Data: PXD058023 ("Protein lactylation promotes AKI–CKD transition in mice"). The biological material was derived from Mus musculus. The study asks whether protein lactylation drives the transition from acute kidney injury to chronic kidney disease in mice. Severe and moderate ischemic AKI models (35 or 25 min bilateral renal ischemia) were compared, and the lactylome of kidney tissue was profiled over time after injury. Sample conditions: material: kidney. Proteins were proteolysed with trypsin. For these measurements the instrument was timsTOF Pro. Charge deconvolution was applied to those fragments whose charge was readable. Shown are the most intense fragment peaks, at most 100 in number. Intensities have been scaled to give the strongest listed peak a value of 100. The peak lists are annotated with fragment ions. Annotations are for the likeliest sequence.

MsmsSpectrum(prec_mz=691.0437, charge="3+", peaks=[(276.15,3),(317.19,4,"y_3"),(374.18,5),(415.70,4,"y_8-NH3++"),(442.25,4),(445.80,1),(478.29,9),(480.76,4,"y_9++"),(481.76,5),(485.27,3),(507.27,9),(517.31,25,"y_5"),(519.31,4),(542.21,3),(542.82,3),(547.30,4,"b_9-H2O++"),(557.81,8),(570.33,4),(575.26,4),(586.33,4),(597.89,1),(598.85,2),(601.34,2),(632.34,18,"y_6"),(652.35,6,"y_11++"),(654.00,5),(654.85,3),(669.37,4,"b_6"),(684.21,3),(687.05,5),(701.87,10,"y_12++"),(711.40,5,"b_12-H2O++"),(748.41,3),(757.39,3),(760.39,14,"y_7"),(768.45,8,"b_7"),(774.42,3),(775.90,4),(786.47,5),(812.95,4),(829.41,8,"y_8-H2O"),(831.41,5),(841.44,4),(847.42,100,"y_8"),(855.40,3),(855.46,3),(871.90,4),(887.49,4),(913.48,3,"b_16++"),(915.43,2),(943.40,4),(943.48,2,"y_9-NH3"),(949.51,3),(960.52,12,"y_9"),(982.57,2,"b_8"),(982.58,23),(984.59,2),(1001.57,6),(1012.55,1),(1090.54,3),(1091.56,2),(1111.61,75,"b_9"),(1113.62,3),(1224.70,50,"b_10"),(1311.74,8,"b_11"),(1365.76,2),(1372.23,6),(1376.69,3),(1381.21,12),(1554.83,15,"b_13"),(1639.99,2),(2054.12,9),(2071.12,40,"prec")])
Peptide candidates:
- LASHIFVK(hib)EISQDSLAAR | strong, 90%
Molecular formula: C92H151N25O29; Theoretical neutral mass: 2070.1110 Da; Precursor mass error: -0.8 ppm; Explained intensity: 66%; Cleavages seen: 10 of 17; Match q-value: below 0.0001; Measured neutral mass: 2070.109 Da; Residues whose order the peaks leave open: L1-F6, S14-L15, A17-R18